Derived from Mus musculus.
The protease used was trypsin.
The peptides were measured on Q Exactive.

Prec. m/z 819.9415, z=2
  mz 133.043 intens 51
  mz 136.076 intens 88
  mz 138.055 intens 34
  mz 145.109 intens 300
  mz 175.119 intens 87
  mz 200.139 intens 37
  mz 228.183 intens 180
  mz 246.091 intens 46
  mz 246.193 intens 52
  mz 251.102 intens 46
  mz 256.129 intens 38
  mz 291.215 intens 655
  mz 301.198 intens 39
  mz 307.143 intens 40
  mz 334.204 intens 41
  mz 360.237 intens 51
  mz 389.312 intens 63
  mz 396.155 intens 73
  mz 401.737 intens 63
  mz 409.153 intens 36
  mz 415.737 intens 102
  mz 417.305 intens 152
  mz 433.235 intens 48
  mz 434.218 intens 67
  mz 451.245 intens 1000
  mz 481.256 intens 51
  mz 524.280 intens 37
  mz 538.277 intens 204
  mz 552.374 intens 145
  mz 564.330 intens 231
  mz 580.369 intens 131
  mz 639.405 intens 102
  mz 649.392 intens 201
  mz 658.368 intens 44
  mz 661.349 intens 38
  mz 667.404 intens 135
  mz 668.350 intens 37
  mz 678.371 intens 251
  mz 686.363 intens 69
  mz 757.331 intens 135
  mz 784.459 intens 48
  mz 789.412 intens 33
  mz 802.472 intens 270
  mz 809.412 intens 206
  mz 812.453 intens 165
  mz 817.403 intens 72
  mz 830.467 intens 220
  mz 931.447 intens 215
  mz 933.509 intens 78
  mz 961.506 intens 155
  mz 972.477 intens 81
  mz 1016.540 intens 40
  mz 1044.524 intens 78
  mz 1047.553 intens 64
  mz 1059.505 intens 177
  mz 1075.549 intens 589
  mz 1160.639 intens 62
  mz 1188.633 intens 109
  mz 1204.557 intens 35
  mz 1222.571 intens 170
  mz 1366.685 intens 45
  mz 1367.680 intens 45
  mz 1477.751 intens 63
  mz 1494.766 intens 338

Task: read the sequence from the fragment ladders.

Precursor (2+) at m/z 819.9415: neutral mass 1637.868 Da.

Here is the y series, read from the C-terminus and starting from water plus a proton (19.018):
y1 291.215: +272.197 = K(+144.10)
y2 451.245: +160.030 = C(+57.02)
y3 564.330: +113.085 = L/I
y4 678.371: +114.041 = N
y5 809.412: +131.041 = M
y6 972.477: +163.065 = Y
y7 1059.505: +87.028 = S
y8 1222.571: +163.066 = Y
Going from the last y ion to the whole peptide (MH+): 416.30 = K(+144.10) with the terminal +144.10

Beginning at a proton (1.007), read the b ions from the N-terminus:
b1 417.305: +416.298 = K(+144.10) with the terminal +144.10
b2 580.369: +163.064 = Y
b3 667.404: +87.035 = S
b4 830.467: +163.063 = Y
b5 961.506: +131.039 = M
b6 1075.549: +114.043 = N
b7 1188.633: +113.084 = L/I
From the last b ion to the whole peptide (MH+ - H2O): 432.23 = tentatively C(+57.02) + K(+144.10), order unknown

Matched to [+144.1021]-K[+144.1021]YSYMNIC[+57.0215]K[+144.1021], 1637.863 Da calc. The ladders do not distinguish L from I.

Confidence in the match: 0.99
What each peak is:
imm(C(cam))	133.043
imm(Y)	136.076
intact tag	145.109
int. MN	246.091
int. YS	251.102
y1	291.215
a1	389.312
int. YMN	409.153
b4²⁺	415.737
b1	417.305
y2-H2O	433.235
y2-NH3	434.218
y2	451.245
b5²⁺	481.256
b6²⁺	538.277
a2	552.374
y3	564.330
b2	580.369
a3	639.405
b3-H2O	649.392
y4-NH3	661.349
b3	667.404
y4	678.371
a4	802.472
y5	809.412
b4-H2O	812.453
b4	830.467
a5	933.509
b5	961.506
y6	972.477
a6	1047.553
y7	1059.505
b6	1075.549
a7	1160.639
b7	1188.633
y8-H2O	1204.557
y8	1222.571